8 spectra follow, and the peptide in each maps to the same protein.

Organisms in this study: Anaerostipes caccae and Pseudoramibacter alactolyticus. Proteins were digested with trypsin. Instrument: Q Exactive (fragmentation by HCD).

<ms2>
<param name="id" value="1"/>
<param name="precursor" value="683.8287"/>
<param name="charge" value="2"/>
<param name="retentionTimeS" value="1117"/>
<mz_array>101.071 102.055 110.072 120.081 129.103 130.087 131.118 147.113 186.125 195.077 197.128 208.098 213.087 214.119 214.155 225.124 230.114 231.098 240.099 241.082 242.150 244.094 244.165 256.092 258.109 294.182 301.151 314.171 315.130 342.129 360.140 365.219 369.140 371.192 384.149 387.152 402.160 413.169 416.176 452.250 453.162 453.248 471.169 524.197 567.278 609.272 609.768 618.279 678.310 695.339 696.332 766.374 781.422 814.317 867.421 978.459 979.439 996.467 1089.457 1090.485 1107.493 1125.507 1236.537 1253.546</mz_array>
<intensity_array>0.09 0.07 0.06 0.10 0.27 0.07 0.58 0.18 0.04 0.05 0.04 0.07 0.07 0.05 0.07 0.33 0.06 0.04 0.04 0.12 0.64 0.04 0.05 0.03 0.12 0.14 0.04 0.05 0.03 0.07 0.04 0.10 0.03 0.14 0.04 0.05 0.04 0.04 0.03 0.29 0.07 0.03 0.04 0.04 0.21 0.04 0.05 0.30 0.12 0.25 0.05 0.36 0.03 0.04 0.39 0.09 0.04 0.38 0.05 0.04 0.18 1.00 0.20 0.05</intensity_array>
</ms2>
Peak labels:
| m/z | ion |
|---|---|
| 147.113 | y1 +K |
| 294.182 | y2 +F |
| 365.219 | y3 +A |
| 452.250 | y4 +S |
| 567.278 | y5 +D |
| 695.339 | y6 +Q |
| 766.374 | y7 +A |
| 867.421 | y8 +T |
| 996.467 | y9 +E |
| 1125.507 | y10 +E |
| 242.150 | b2 +IQ |
| 371.192 | b3 +E |
| 129.103 | y1-H2O |
| 130.087 | y1-NH3 |
| 678.310 | y6-NH3 |
| 978.459 | y9-H2O |
| 979.439 | y9-NH3 |
| 1107.493 | y10-H2O |
| 1236.537 | y11-NH3 |
| 618.279 | y11-H2O++ |
| 225.124 | b2-NH3 |
| 214.155 | a2 |
| 213.087 | int ET-H2O |
| 230.114 | int QE-CO |
| 231.098 | int ET |
| 240.099 | int QE-H2O |
| 244.094 | int QD |
| 258.109 | int QE |
| 301.151 | int TAQ |
| 315.130 | int AQD |
| 342.129 | int EET-H2O |
| 360.140 | int EET |
| 369.140 | int QEE-H2O |
| 387.152 | int QEE |
| 402.160 | int AQDS |
| 416.176 | int TAQD |
| 101.071 | immonium Q |
| 102.055 | immonium E |
| 120.081 | immonium F |
Proposed sequence: IQEETAQDSAFK, secure, 99%

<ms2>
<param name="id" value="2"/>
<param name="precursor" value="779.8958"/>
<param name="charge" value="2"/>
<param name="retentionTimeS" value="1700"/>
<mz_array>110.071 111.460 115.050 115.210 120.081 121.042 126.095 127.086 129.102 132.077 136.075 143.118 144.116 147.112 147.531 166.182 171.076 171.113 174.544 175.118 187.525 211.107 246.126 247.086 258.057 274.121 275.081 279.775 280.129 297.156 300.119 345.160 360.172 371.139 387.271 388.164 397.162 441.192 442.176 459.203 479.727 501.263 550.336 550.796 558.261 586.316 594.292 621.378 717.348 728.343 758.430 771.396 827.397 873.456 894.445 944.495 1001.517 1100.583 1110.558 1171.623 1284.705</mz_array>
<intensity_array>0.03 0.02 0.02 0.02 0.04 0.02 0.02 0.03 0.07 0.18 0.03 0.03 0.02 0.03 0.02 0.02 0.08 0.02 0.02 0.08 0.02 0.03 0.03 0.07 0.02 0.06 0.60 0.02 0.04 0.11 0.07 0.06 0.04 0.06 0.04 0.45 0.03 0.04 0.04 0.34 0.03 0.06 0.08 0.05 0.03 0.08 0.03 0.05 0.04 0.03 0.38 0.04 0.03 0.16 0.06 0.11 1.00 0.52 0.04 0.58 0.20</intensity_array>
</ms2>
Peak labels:
| m/z | ion |
|---|---|
| 175.118 | y1 +R |
| 387.271 | y3 +LV |
| 550.336 | y4 +Y |
| 621.378 | y5 +A |
| 758.430 | y6 +H |
| 873.456 | y7 +D |
| 944.495 | y8 +A |
| 1001.517 | y9 +G |
| 501.263 | y9++ |
| 1100.583 | y10 +V |
| 550.796 | y10++ |
| 1171.623 | y11 +A |
| 586.316 | y11++ |
| 1284.705 | y12 +L |
| 275.081 | b2 +NC[Carbamidomethyl] |
| 388.164 | b3 +L |
| 459.203 | b4 +A |
| 258.057 | b2-NH3 |
| 371.139 | b3-NH3 |
| 441.192 | b4-H2O |
| 442.176 | b4-NH3 |
| 247.086 | a2 |
| 360.172 | a3 |
| 143.118 | int AV-CO |
| 171.113 | int AV |
| 246.126 | int C[Carbamidomethyl]L-CO |
| 274.121 | int C[Carbamidomethyl]L |
| 345.160 | int C[Carbamidomethyl]LA |
| 110.071 | immonium H |
| 136.075 | immonium Y |
Proposed sequence: NC[Carbamidomethyl]LAVGADHAYLVR, secure, 99%

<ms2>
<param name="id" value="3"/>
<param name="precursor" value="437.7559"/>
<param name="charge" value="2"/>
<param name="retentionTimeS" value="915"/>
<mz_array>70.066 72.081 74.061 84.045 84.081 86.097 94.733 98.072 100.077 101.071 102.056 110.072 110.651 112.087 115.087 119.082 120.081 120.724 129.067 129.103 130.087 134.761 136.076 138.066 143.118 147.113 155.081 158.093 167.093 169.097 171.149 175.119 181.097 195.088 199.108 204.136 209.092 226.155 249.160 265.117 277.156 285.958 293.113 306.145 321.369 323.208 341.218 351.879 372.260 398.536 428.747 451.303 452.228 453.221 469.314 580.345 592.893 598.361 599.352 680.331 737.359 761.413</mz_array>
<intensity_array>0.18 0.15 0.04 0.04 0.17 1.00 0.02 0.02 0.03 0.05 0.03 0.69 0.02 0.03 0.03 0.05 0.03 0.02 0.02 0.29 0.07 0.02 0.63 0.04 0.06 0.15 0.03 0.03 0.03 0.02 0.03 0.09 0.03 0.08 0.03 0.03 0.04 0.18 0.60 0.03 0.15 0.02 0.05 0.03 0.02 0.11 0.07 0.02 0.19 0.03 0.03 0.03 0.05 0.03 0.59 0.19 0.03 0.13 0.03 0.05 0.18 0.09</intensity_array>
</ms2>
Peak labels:
| m/z | ion |
|---|---|
| 147.113 | y1 +K |
| 372.260 | y3 +PK |
| 469.314 | y4 +P |
| 598.361 | y5 +E |
| 761.413 | y6 +Y |
| 277.156 | b2 +LY |
| 129.103 | y1-H2O |
| 130.087 | y1-NH3 |
| 451.303 | y4-H2O |
| 580.345 | y5-H2O |
| 249.160 | a2 |
| 428.747 | parent-H2O++ |
| 226.155 | int PK |
| 265.117 | int YE-CO |
| 293.113 | int YE |
| 323.208 | int PPK |
| 70.066 | immonium P |
| 84.045 | immonium E-H2O |
| 84.081 | immonium K-NH3 |
| 86.097 | immonium L/I |
| 102.056 | immonium E |
| 136.076 | immonium Y |
Proposed sequence: LYEPPKK, secure, 98%

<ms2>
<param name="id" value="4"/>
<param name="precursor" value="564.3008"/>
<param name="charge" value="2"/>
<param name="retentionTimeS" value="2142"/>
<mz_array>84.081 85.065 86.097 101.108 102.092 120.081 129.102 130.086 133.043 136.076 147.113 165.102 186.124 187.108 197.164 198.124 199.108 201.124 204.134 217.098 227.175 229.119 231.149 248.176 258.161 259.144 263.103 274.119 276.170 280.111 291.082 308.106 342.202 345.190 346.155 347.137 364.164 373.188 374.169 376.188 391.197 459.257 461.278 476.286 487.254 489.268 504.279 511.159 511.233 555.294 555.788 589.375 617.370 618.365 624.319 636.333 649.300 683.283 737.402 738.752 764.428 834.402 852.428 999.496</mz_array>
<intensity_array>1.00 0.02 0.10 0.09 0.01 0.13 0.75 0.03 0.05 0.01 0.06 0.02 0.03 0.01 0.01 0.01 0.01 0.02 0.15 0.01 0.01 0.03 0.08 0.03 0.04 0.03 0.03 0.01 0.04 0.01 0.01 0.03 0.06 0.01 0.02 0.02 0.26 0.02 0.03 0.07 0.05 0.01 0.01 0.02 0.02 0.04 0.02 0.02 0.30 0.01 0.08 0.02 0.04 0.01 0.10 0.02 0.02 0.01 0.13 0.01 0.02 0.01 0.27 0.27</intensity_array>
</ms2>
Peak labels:
| m/z | ion |
|---|---|
| 147.113 | y1 +K |
| 204.134 | y2 +G |
| 364.164 | y3 +C[Carbamidomethyl] |
| 511.233 | y4 +F |
| 624.319 | y5 +I |
| 737.402 | y6 +L |
| 852.428 | y7 +D |
| 999.496 | y8 +F |
| 276.170 | b2 +KF |
| 391.197 | b3 +D |
| 504.279 | b4 +L |
| 617.370 | b5 +I |
| 764.428 | b6 +F |
| 129.102 | y1-H2O |
| 130.086 | y1-NH3 |
| 186.124 | y2-H2O |
| 187.108 | y2-NH3 |
| 346.155 | y3-H2O |
| 347.137 | y3-NH3 |
| 258.161 | b2-H2O |
| 259.144 | b2-NH3 |
| 373.188 | b3-H2O |
| 374.169 | b3-NH3 |
| 487.254 | b4-NH3 |
| 101.108 | a1 |
| 248.176 | a2 |
| 476.286 | a4 |
| 555.294 | parent-H2O++ |
| 555.788 | parent-NH3++ |
| 201.124 | int DL-CO |
| 227.175 | int LI |
| 229.119 | int DL |
| 263.103 | int FD |
| 280.111 | int FC[Carbamidomethyl]-CO |
| 308.106 | int FC[Carbamidomethyl] |
| 342.202 | int DLI |
| 376.188 | int FDL |
| 489.268 | int FDLI |
| 84.081 | immonium K-NH3 |
| 86.097 | immonium L/I |
| 120.081 | immonium F |
| 133.043 | immonium C(cam) |
Proposed sequence: KFDLIFC[Carbamidomethyl]GK, secure, 99%

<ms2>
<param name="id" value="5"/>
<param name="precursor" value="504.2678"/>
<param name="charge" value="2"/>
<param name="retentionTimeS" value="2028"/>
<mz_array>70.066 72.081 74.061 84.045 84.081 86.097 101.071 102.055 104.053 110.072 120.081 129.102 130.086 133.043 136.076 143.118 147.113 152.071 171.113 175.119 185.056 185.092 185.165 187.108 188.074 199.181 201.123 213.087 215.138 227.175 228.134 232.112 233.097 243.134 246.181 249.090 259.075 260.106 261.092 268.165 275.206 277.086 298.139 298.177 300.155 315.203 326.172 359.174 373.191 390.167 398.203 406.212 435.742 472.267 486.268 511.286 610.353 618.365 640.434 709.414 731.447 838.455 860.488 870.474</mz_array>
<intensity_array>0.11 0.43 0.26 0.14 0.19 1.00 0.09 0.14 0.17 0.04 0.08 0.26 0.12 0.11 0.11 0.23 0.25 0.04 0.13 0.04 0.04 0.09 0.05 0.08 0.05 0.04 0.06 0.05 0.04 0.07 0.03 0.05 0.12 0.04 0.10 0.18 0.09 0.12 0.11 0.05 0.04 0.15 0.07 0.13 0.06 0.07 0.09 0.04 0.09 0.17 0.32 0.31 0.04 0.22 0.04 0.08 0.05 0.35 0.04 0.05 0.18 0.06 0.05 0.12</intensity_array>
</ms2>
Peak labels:
| m/z | ion |
|---|---|
| 147.113 | y1 +K |
| 246.181 | y2 +V |
| 406.212 | y3 +C[Carbamidomethyl] |
| 618.365 | y5 +LV |
| 731.447 | y6 +I |
| 860.488 | y7 +E |
| 277.086 | b2 +M[Oxidation]E |
| 390.167 | b3 +I |
| 129.102 | y1-H2O |
| 130.086 | y1-NH3 |
| 213.087 | b2-CH4SO |
| 259.075 | b2-H2O |
| 326.172 | b3-CH4SO |
| 249.090 | a2 |
| 472.267 | parent-CH4SO++ |
| 199.181 | int IL-CO |
| 215.138 | int EI-CO |
| 227.175 | int IL |
| 232.112 | int VC[Carbamidomethyl]-CO |
| 243.134 | int EI |
| 260.106 | int VC[Carbamidomethyl] |
| 359.174 | int VC[Carbamidomethyl]V |
| 373.191 | int LVC[Carbamidomethyl] |
| 72.081 | immonium V |
| 84.045 | immonium E-H2O |
| 84.081 | immonium K-NH3 |
| 86.097 | immonium L/I |
| 102.055 | immonium E |
| 104.053 | immonium M |
| 133.043 | immonium C(cam) |
Proposed sequence: M[Oxidation]EILVC[Carbamidomethyl]VK, secure, 99%

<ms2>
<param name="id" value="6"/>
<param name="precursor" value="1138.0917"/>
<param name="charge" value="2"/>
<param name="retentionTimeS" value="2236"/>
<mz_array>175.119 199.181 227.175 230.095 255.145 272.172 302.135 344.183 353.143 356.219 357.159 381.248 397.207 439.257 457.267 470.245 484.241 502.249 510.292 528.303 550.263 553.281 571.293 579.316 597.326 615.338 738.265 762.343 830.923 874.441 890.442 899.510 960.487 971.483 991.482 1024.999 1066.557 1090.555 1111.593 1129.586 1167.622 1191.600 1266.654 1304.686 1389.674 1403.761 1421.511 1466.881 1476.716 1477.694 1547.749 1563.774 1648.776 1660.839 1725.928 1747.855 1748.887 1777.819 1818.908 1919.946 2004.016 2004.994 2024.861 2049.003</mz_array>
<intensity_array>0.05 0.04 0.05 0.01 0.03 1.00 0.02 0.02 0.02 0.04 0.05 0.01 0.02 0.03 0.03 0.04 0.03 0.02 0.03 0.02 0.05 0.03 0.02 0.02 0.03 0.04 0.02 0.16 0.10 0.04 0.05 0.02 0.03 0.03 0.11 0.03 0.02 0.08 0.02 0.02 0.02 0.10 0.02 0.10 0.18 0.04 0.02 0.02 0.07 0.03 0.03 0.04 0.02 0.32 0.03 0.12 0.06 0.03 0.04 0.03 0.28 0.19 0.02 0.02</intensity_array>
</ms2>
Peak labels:
| m/z | ion |
|---|---|
| 175.119 | y1 +R |
| 272.172 | y2 +P |
| 550.263 | y4 +YD |
| 762.343 | y6 +PD |
| 890.442 | y7 +K |
| 991.482 | y8 +T |
| 1090.555 | y9 +V |
| 1191.600 | y10 +T |
| 1304.686 | y11 +L |
| 1403.761 | y12 +V |
| 1563.774 | y13 +C[Carbamidomethyl] |
| 1660.839 | y14 +P |
| 830.923 | y14++ |
| 1747.855 | y15 +S |
| 874.441 | y15++ |
| 1818.908 | y16 +A |
| 1919.946 | y17 +T |
| 960.487 | y17++ |
| 2049.003 | y18 +E |
| 1024.999 | y18++ |
| 227.175 | b2 +LI |
| 356.219 | b3 +E |
| 457.267 | b4 +T |
| 528.303 | b5 +A |
| 615.338 | b6 +S |
| 971.483 | b9 +PC[Carbamidomethyl]V |
| 1725.928 | b16 |
| 2004.016 | b18 +YD |
| 255.145 | y2-NH3 |
| 439.257 | b4-H2O |
| 510.292 | b5-H2O |
| 597.326 | b6-H2O |
| 1066.557 | b10-H2O |
| 1167.622 | b11-H2O |
| 199.181 | a2 |
| 1129.586 | parent-NH3++ |
| 302.135 | int ETA |
| 344.183 | int IET |
| 357.159 | int PC[Carbamidomethyl]V |
| 470.245 | int PC[Carbamidomethyl]VL |
| 571.293 | int PC[Carbamidomethyl]VLT |
Proposed sequence: LIETASPC[Carbamidomethyl]VLTVTKPDYDPR, secure, 99%

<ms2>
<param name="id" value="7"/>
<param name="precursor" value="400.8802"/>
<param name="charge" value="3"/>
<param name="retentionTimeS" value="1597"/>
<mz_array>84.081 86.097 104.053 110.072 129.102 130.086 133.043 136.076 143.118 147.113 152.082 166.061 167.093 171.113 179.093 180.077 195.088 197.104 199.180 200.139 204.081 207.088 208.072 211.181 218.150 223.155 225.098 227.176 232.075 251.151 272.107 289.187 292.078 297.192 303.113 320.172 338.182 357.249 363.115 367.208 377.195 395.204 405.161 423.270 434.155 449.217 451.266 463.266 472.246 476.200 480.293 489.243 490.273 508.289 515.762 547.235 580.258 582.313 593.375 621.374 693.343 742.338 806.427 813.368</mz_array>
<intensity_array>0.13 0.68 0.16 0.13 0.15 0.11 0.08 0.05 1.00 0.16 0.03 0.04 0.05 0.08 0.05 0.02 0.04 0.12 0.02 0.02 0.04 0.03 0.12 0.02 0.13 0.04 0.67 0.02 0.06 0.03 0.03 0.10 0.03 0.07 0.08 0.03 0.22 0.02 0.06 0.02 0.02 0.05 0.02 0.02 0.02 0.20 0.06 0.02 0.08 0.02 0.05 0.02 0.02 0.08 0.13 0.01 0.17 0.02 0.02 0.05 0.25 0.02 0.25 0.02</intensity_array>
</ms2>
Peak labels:
| m/z | ion |
|---|---|
| 147.113 | y1 +K |
| 218.150 | y2 +A |
| 289.187 | y3 +A |
| 449.217 | y4 +C[Carbamidomethyl] |
| 580.258 | y5 +M |
| 693.343 | y6 +L |
| 806.427 | y7 +I |
| 472.246 | y8++ +H |
| 515.762 | y9++ +S |
| 171.113 | b2 +GI |
| 395.204 | b4 +SH |
| 508.289 | b5 +I |
| 621.374 | b6 +L |
| 129.102 | y1-H2O |
| 130.086 | y1-NH3 |
| 200.139 | y2-H2O |
| 377.195 | b4-H2O |
| 490.273 | b5-H2O |
| 143.118 | a2 |
| 367.208 | a4 |
| 480.293 | a5 |
| 593.375 | a6 |
| 197.104 | int SH-CO |
| 199.180 | int IL-CO |
| 204.081 | int C[Carbamidomethyl]A-CO |
| 207.088 | int SH-H2O |
| 223.155 | int HI-CO |
| 225.098 | int SH |
| 227.176 | int IL |
| 232.075 | int C[Carbamidomethyl]A |
| 251.151 | int HI |
| 292.078 | int MC[Carbamidomethyl] |
| 303.113 | int C[Carbamidomethyl]AA |
| 320.172 | int ISH-H2O |
| 338.182 | int ISH |
| 363.115 | int MC[Carbamidomethyl]A |
| 405.161 | int LMC[Carbamidomethyl] |
| 434.155 | int MC[Carbamidomethyl]AA |
| 451.266 | int ISHI |
| 476.200 | int LMC[Carbamidomethyl]A |
| 84.081 | immonium K-NH3 |
| 86.097 | immonium L/I |
| 104.053 | immonium M |
| 110.072 | immonium H |
| 133.043 | immonium C(cam) |
Proposed sequence: GISHILMC[Carbamidomethyl]AAK, secure, 99%

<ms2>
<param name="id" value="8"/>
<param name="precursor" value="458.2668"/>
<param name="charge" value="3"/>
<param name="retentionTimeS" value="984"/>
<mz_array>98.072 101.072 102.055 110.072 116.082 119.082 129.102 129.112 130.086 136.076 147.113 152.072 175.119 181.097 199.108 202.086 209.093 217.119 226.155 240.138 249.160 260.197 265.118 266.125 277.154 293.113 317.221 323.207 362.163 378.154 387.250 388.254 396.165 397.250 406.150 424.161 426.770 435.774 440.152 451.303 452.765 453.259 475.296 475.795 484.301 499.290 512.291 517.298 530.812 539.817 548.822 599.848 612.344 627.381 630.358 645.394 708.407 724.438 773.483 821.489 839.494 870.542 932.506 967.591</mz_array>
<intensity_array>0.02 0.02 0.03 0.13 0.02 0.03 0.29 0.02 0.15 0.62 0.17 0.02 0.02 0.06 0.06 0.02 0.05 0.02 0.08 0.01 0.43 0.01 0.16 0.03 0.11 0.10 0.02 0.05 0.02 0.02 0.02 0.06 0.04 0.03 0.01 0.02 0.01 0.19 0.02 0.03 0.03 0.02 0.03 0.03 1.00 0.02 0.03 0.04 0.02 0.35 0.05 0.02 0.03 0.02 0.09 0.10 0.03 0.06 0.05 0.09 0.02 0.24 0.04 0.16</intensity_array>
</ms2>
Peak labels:
| m/z | ion |
|---|---|
| 147.113 | y1 +K |
| 260.197 | y2 +I |
| 317.221 | y3 +G |
| 388.254 | y4 +A |
| 517.298 | y5 +E |
| 645.394 | y6 +K |
| 773.483 | y7 +K |
| 387.250 | y7++ |
| 870.542 | y8 +P |
| 435.774 | y8++ |
| 967.591 | y9 +P |
| 484.301 | y9++ |
| 548.822 | y10++ +E |
| 630.358 | y11++ +Y |
| 277.154 | b2 +LY |
| 129.102 | y1-H2O |
| 130.086 | y1-NH3 |
| 499.290 | y5-H2O |
| 627.381 | y6-H2O |
| 426.770 | y8-H2O++ |
| 475.296 | y9-H2O++ |
| 539.817 | y10-H2O++ |
| 249.160 | a2 |
| 226.155 | int PK |
| 265.118 | int YE-CO |
| 293.113 | int YE |
| 323.207 | int PPK |
| 451.303 | int PPKK |
| 102.055 | immonium E |
| 136.076 | immonium Y |
| 475.795 | y9-H2O++ 13C |
Proposed sequence: LYEPPKKEAGIK, secure, 99%

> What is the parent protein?
Electron transfer flavoprotein small subunit (etfB, B0MCQ5, Anaerostipes caccae).

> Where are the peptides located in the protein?
MEILVCVK (1-8), NCLAVGADHAYLVR (72-85), GISHILMCAAK (96-106), KFDLIFCGK (115-123), LIETASPCVLTVTKPDYDPR (171-190), LYEPPKK (233-239), LYEPPKKEAGIK (233-244), IQEETAQDSAFK (245-256).

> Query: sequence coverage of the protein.
86 of 267 residues covered (32%).